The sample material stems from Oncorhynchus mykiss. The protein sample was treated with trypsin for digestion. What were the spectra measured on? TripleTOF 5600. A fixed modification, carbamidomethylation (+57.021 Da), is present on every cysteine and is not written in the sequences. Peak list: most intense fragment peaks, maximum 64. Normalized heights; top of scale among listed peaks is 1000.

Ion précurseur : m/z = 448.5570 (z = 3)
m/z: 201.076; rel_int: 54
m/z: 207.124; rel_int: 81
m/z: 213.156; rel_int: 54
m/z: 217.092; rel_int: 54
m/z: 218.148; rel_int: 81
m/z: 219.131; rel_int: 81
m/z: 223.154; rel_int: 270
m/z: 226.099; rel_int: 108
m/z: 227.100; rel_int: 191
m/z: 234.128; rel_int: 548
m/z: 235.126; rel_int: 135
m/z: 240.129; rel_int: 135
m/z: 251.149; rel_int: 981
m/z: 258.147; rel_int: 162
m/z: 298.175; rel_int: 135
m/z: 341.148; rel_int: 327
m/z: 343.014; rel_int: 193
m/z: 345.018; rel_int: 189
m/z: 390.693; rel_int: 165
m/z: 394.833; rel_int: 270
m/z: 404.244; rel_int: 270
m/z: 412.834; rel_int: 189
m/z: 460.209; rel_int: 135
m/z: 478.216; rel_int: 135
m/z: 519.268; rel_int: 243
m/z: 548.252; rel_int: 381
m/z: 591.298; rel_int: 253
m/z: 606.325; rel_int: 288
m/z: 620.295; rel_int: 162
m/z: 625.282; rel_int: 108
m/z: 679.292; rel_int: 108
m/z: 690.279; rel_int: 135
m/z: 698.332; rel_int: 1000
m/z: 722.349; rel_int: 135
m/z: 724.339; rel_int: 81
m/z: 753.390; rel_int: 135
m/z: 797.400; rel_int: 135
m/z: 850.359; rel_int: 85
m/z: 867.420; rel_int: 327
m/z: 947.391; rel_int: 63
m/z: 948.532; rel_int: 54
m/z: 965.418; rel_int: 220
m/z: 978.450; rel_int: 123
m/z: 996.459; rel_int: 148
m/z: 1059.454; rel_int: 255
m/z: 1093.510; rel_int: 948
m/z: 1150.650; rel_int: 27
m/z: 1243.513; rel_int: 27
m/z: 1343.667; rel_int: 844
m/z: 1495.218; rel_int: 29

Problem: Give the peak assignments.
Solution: a2 = 223.154, b2 = 251.149, y2-H2O = 258.147, y3 = 404.244, y4 = 519.268, b5 = 591.298, y6 = 753.390, y7 = 867.420, y8-H2O = 978.450, y8 = 996.459, y9 = 1093.510

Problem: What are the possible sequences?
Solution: LHPENFSDKEK, very high, 99%

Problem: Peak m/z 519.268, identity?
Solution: mz=519.268; ion=y4; description=the last 4 residues (DKEK), charge 1+